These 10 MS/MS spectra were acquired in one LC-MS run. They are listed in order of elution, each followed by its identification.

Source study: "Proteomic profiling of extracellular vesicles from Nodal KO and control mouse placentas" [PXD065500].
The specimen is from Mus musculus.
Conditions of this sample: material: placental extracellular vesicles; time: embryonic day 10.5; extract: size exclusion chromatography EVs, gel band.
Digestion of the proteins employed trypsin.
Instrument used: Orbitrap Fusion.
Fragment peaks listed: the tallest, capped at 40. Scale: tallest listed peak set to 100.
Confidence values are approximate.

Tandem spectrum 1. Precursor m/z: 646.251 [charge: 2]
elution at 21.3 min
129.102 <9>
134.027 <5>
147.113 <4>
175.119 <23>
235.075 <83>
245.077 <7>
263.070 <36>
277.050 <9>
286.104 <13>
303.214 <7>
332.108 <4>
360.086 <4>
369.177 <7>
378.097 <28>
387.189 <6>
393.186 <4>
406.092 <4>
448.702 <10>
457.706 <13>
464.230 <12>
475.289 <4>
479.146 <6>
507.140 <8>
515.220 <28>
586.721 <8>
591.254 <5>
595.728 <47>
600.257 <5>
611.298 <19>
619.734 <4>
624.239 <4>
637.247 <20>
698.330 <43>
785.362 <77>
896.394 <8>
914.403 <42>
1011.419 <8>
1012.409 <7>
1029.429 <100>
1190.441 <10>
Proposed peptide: TC[+58.0055]DESSFC[+58.0055]KR (0.90)
Organism: Mus musculus
Peak assignments: y_1 = 175.119 | y_2 = 303.214 | y_3 = 464.230 | y_4 = 611.298 | y_5 = 698.330 | y_6 = 785.362 | y_6 2+ = 393.186 | y_7 = 914.403 | y_7 2+ = 457.706 | y_8 = 1029.429 | y_8 2+ = 515.220 | y_9 = 1190.441 | y_9 2+ = 595.728 | b_2 = 263.070 | b_3 = 378.097 | b_4 = 507.140 | y_7-H2O = 896.394 | y_7-H2O 2+ = 448.702 | y_8-H2O = 1011.419 | y_8-NH3 = 1012.409 | y_9-H2O 2+ = 586.721 | b_3-H2O = 360.086 | a_2 = 235.075 | a_4 = 479.146 | precursor-H2O 2+ = 637.247 | DE internal = 245.077 | C[+58.0055]D internal = 277.050 | DES internal = 332.108 | C[+58.0055]DE internal = 406.092

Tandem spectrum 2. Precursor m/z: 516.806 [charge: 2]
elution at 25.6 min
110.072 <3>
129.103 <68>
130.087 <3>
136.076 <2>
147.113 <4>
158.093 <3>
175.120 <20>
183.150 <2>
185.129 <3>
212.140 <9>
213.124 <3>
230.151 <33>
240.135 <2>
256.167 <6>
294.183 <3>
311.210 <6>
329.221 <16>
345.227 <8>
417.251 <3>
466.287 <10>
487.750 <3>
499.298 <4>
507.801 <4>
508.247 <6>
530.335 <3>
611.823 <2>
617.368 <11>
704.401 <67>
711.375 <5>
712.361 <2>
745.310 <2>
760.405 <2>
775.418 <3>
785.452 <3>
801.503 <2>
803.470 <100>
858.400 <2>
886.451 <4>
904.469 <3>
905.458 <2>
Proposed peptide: KTLAAQTATK (0.90)
Explained intensity: 53%; Bonds covered: 3 of 9; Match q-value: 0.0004; Organism: Mus musculus; Order not fixed by the main ion series: K1-T2, L3-A8
Peak assignments: y_1 = 147.113 | y_8 = 803.470 | b_2 = 230.151 | b_8 = 785.452 | y_1-H2O = 129.103 | y_1-NH3 = 130.087 | b_2-H2O = 212.140 | b_2-NH3 = 213.124 | precursor-H2O 2+ = 507.801 | LAA internal = 256.167

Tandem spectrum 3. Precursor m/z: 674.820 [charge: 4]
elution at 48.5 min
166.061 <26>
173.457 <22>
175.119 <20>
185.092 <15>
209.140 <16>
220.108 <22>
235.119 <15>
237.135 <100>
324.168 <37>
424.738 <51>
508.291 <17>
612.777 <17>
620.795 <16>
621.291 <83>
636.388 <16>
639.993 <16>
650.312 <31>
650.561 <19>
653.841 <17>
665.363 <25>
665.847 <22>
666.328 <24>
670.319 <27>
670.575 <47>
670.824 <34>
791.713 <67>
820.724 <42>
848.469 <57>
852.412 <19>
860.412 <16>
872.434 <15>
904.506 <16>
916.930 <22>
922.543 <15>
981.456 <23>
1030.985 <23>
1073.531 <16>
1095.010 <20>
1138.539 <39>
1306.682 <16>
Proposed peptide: VHSPSGAVEEC[+58.0055]HVSELEPDKYAVR (0.90)
Organism: Mus musculus
Peak assignments: y_1 = 175.119 | y_4 = 508.291 | y_5 = 636.388 | y_7 = 848.469 | y_7 2+ = 424.738 | y_11 = 1306.682 | y_11 2+ = 653.841 | y_14 2+ = 852.412 | y_15 2+ = 916.930 | y_16 2+ = 981.456 | y_20 2+ = 1138.539 | y_21 3+ = 791.713 | y_22 3+ = 820.724 | b_2 = 237.135 | b_3 = 324.168 | b_20 2+ = 1095.010 | a_2 = 209.140 | precursor-H2O 4+ = 670.319 | precursor-NH3 4+ = 670.575 | SP internal = 185.092 | precursor-NH3 4+ isotope = 670.824

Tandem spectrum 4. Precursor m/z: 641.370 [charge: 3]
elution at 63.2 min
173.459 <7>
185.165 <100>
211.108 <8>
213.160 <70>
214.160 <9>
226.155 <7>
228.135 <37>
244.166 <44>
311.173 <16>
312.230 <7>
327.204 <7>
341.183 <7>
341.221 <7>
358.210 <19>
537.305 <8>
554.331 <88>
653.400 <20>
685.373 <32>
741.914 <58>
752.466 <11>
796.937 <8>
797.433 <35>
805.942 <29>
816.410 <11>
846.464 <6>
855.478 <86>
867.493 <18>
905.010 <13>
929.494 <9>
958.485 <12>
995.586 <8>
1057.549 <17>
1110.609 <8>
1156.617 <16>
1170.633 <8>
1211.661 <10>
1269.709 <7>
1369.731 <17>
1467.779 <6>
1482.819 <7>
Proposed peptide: LVVQISATDKDVVPVNPK (0.99)
Explained intensity: 90%; Bonds covered: 14 of 17; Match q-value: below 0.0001; Organism: Mus musculus; Order not fixed by the main ion series: S6-A7, P14-V15, P17-K18
Peak assignments: y_2 = 244.166 | y_3 = 358.210 | y_5 = 554.331 | y_6 = 653.400 | y_6 2+ = 327.204 | y_7 = 752.466 | y_8 = 867.493 | y_9 = 995.586 | y_10 = 1110.609 | y_11 = 1211.661 | y_13 = 1369.731 | y_13 2+ = 685.373 | y_14 = 1482.819 | y_14 2+ = 741.914 | y_15 2+ = 805.942 | y_16 2+ = 855.478 | y_17 2+ = 905.010 | b_2 = 213.160 | b_3 = 312.230 | b_11 = 1170.633 | b_12 = 1269.709 | y_2-H2O = 226.155 | y_3-NH3 = 341.183 | y_5-NH3 = 537.305 | y_15-H2O 2+ = 796.937 | y_15-NH3 2+ = 797.433 | y_16-H2O 2+ = 846.464 | a_2 = 185.165 | VQ internal = 228.135 | PVN internal = 311.173 | VQI internal = 341.221 | b_2 isotope = 214.160

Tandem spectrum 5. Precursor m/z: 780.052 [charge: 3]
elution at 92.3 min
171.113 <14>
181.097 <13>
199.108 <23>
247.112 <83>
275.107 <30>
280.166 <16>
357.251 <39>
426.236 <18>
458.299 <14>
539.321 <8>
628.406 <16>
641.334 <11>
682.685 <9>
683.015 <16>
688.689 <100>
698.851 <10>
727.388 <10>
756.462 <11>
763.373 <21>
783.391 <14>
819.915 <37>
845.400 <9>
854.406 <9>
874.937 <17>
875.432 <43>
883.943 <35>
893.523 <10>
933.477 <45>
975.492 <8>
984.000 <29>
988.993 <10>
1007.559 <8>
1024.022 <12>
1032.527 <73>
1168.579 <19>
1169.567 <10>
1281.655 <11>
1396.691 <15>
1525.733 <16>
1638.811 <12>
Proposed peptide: LC[+58.0055]PTVQLEDIC[+58.0055]NHQGLTPLK (0.90)
Organism: Mus musculus
Peak assignments: y_3 = 357.251 | y_4 = 458.299 | y_6 = 628.406 | y_7 = 756.462 | y_8 = 893.523 | y_9 = 1007.559 | y_10 = 1168.579 | y_11 = 1281.655 | y_11 2+ = 641.334 | y_12 = 1396.691 | y_12 2+ = 698.851 | y_13 = 1525.733 | y_13 2+ = 763.373 | y_14 = 1638.811 | y_14 2+ = 819.915 | y_15 2+ = 883.943 | y_16 2+ = 933.477 | y_17 2+ = 984.000 | y_18 2+ = 1032.527 | y_18 3+ = 688.689 | b_2 = 275.107 | y_15-H2O 2+ = 874.937 | y_15-NH3 2+ = 875.432 | y_17-NH3 2+ = 975.492 | y_18-NH3 2+ = 1024.022 | a_2 = 247.112 | precursor 2+ = 1169.567 | GL internal = 171.113 | PT-H2O internal = 181.097 | PT internal = 199.108 | PTVQ internal = 426.236 | PTVQL internal = 539.321

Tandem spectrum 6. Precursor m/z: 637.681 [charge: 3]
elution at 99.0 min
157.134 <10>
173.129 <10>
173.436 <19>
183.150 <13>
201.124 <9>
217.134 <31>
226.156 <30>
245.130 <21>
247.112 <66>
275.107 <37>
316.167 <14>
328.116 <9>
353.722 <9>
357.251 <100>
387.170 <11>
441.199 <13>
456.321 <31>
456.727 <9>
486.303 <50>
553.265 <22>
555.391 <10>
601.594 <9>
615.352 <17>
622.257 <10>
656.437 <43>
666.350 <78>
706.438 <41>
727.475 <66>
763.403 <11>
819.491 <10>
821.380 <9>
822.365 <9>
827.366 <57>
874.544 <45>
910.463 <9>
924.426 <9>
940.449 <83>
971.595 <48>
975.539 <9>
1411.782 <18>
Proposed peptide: IC[+58.0055]PKPDDLPFATVVPLK (0.90)
Organism: Mus musculus
Peak assignments: y_3 = 357.251 | y_4 = 456.321 | y_5 = 555.391 | y_6 = 656.437 | y_7 = 727.475 | y_8 = 874.544 | y_9 = 971.595 | y_9 2+ = 486.303 | y_13 = 1411.782 | b_2 = 275.107 | b_7 = 827.366 | b_8 = 940.449 | a_2 = 247.112 | TV-CO internal = 173.129 | TV internal = 201.124 | PF-CO internal = 217.134 | PK internal = 226.156 | PF internal = 245.130 | PFA internal = 316.167 | PDD internal = 328.116 | C[+58.0055]PK internal = 387.170 | PDDL internal = 441.199 | PKPDD internal = 553.265 | PFATVV internal = 615.352 | PKPDDL internal = 666.350

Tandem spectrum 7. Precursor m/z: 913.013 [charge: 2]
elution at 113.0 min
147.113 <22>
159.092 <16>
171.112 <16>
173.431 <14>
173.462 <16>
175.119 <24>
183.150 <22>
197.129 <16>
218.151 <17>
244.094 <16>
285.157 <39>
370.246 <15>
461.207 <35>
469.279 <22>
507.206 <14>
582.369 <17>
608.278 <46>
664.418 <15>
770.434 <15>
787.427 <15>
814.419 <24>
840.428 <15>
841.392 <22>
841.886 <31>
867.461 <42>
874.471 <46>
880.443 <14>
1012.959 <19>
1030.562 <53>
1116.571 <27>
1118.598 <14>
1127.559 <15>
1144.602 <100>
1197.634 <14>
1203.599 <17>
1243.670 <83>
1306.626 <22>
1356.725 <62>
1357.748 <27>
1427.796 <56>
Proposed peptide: GLNIALVNGVSGELLEAR (0.99)
Explained intensity: 53%; Bonds covered: 10 of 17; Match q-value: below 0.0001; Organism: Mus musculus; Order not fixed by the main ion series: G1-L2, G9-V10, G12-A17
Peak assignments: y_1 = 175.119 | y_7 = 787.427 | y_8 = 874.471 | y_10 = 1030.562 | y_11 = 1144.602 | y_12 = 1243.670 | y_13 = 1356.725 | y_14 = 1427.796 | b_2 = 171.112 | b_3 = 285.157 | b_5 = 469.279 | b_6 = 582.369 | y_11-NH3 = 1127.559 | b_7-NH3 = 664.418 | y_13 isotope = 1357.748

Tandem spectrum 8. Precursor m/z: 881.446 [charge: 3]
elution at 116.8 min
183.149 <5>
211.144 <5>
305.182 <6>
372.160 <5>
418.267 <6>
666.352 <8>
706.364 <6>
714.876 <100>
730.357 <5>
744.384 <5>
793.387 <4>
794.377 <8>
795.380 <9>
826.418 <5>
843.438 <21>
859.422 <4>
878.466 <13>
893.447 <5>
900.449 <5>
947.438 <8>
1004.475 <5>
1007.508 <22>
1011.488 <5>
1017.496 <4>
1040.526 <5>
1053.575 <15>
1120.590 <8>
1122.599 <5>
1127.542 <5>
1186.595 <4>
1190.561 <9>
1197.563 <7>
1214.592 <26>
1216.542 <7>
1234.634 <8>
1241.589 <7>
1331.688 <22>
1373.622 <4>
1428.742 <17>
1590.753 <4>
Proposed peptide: VKNNLC[+58.0055]LPIC[+58.0055]PPNIESMEILGTK (0.90)
Organism: Mus musculus
Peak assignments: y_3 = 305.182 | y_4 = 418.267 | y_8 = 878.466 | y_9 = 1007.508 | y_10 = 1120.590 | y_11 = 1234.634 | y_12 = 1331.688 | y_12 2+ = 666.352 | y_13 = 1428.742 | y_13 2+ = 714.876 | y_14 2+ = 795.380 | y_16 2+ = 900.449 | b_6 = 730.357 | b_7 = 843.438 | b_9 = 1053.575 | b_10 = 1214.592 | y_13-NH3 2+ = 706.364 | b_2-NH3 = 211.144 | b_7-NH3 = 826.418 | b_10-NH3 = 1197.563 | a_10 = 1186.595 | C[+58.0055]LP internal = 372.160

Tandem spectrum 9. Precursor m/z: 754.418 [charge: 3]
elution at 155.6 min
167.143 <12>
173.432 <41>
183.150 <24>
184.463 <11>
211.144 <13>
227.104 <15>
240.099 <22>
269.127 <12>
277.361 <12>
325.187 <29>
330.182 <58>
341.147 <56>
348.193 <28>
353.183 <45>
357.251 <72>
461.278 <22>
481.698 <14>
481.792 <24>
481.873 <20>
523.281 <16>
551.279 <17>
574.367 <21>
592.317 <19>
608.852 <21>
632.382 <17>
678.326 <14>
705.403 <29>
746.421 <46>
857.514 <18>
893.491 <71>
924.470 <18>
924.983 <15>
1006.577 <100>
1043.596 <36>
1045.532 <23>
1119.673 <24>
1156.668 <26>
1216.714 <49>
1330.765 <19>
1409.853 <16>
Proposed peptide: FSLILMPENPILFNFQPLK (0.99)
Explained intensity: 64%; Bonds covered: 12 of 18; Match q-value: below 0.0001; Organism: Mus musculus; Order not fixed by the main ion series: F1-L3, P7-E8, F15-Q16, P17-K19
Peak assignments: y_3 = 357.251 | y_5 = 632.382 | y_6 = 746.421 | y_7 = 893.491 | y_8 = 1006.577 | y_9 = 1119.673 | y_10 = 1216.714 | y_11 = 1330.765 | b_3 = 348.193 | b_4 = 461.278 | b_5 = 574.367 | b_6 = 705.403 | b_9 = 1045.532 | b_3-H2O = 330.182 | PI-CO internal = 183.150 | PI internal = 211.144 | PE internal = 227.104 | NPI internal = 325.187 | PEN internal = 341.147 | PENPI internal = 551.279

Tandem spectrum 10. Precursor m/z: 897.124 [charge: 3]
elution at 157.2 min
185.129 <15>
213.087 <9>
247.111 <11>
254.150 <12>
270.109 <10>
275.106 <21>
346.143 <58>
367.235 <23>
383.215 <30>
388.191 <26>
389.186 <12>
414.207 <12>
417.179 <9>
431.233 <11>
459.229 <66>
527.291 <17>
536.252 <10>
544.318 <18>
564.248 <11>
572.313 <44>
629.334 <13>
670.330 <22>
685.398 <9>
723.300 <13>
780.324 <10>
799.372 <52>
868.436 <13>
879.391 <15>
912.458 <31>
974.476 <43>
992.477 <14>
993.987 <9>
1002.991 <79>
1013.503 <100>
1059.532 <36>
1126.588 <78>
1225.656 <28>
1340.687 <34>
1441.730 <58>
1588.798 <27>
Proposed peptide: ALC[+58.0055]LLLGPDFFTDVITIETADHAR (0.90)
Organism: Mus musculus
Peak assignments: y_3 = 383.215 | y_6 = 670.330 | y_7 = 799.372 | y_8 = 912.458 | y_9 = 1013.503 | y_10 = 1126.588 | y_11 = 1225.656 | y_12 = 1340.687 | y_13 = 1441.730 | y_14 = 1588.798 | y_15 2+ = 868.436 | y_17 2+ = 974.476 | y_18 2+ = 1002.991 | y_19 2+ = 1059.532 | b_2 = 185.129 | b_3 = 346.143 | b_4 = 459.229 | b_5 = 572.313 | b_6 = 685.398 | y_18-H2O 2+ = 993.987 | a_4 = 431.233 | a_5 = 544.318 | PD internal = 213.087 | LC[+58.0055]-CO internal = 247.111 | GPD internal = 270.109 | LC[+58.0055] internal = 275.106 | LC[+58.0055]L internal = 388.191 | GPDF internal = 417.179 | PDFFTD internal = 723.300